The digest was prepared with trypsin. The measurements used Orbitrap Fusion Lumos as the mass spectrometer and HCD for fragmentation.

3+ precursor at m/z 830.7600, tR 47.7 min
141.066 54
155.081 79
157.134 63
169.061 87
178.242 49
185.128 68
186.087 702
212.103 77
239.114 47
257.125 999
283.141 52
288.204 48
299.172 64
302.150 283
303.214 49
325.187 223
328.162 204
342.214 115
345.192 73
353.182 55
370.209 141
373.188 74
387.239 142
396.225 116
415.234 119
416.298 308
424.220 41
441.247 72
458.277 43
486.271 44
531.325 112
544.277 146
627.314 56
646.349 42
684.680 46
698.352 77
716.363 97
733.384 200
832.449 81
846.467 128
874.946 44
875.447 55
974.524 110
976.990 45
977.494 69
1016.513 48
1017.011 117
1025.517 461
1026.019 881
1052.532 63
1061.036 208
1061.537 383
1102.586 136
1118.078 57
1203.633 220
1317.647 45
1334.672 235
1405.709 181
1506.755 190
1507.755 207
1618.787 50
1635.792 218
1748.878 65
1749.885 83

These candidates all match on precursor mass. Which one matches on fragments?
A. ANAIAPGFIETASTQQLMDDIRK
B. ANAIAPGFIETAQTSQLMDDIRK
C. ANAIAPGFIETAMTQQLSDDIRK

Option C, ANAIAPGFIETAMTQQLSDDIRK. b and y ions matched to peaks: 17 for A, 17 for B and 22 for C.

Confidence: 99%
Identified fragments: y2 +RK (303.214); y3 +I (416.298); y4 +D (531.325); y5 +D (646.349); y6 +S (733.384); y7 +L (846.467); y8 +Q (974.524); y9 +Q (1102.586); y10 +T (1203.633); y11 +M (1334.672); y12 +A (1405.709); y13 +T (1506.755); y14 +E (1635.792); y15 +I (1748.878); y15²⁺ (874.946); y17²⁺ +GF (976.990); y18²⁺ +P (1025.517); y19²⁺ +A (1061.036); b2 +AN (186.087); b3 +A (257.125); b4 +I (370.209); b5 +A (441.247); y6-NH3 (716.363); y11-NH3 (1317.647); y14-NH3 (1618.787); y18-H2O²⁺ (1016.513); y18-NH3²⁺ (1017.011); y19-NH3²⁺ (1052.532); b2-NH3 (169.061); b3-H2O (239.114); b4-NH3 (353.182); b5-NH3 (424.220); a4 (342.214); int. PG (155.081); int. AI-CO (157.134); int. AI (185.128); int. NAI (299.172); int. PGF (302.150); int. APGF (373.188); int. PGFI (415.234); int. PGFIE (544.277); y15²⁺ iso1 (875.447); y17²⁺ iso1 (977.494); y18²⁺ iso1 (1026.019); y19²⁺ iso1 (1061.537); y13 iso1 (1507.755); y15 iso1 (1749.885)